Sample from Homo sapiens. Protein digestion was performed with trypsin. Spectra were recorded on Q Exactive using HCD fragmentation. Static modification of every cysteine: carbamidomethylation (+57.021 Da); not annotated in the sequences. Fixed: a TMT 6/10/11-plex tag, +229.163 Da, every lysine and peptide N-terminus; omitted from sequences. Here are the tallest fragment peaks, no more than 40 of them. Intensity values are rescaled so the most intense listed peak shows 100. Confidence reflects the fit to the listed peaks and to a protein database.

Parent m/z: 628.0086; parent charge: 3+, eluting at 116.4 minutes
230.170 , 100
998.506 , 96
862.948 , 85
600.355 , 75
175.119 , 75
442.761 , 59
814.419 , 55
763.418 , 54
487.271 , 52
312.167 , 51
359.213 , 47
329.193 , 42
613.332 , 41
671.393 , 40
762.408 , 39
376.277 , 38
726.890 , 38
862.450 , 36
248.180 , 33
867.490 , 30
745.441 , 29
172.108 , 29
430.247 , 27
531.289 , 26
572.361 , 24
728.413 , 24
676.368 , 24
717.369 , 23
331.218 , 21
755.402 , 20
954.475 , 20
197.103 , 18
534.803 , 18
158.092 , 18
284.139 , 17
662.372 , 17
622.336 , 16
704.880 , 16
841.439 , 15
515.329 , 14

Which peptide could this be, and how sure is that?
EAGLAGRPSPWTTPGR (firm, 99%)

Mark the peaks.
175.119	y1+
329.193	y3+
531.289	y5+
717.369	y6+
814.419	y7+
998.506	y9+
762.408	y15++
359.213	b1+
430.247	b2+
487.271	b3+
600.355	b4+
671.393	b5+
728.413	b6+
442.761	b7++
534.803	b9++
676.368	b11++
726.890	b12++
158.092	y1-NH3+
312.167	y3-NH3+
867.490	b7-NH3+
331.218	a1+
572.361	a4+
622.336	precursor-NH3+++
284.139	int PW
230.170	intact tag

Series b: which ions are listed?
b1, b2, b3, b4, b5, b6, b7, b9, b11 and b12.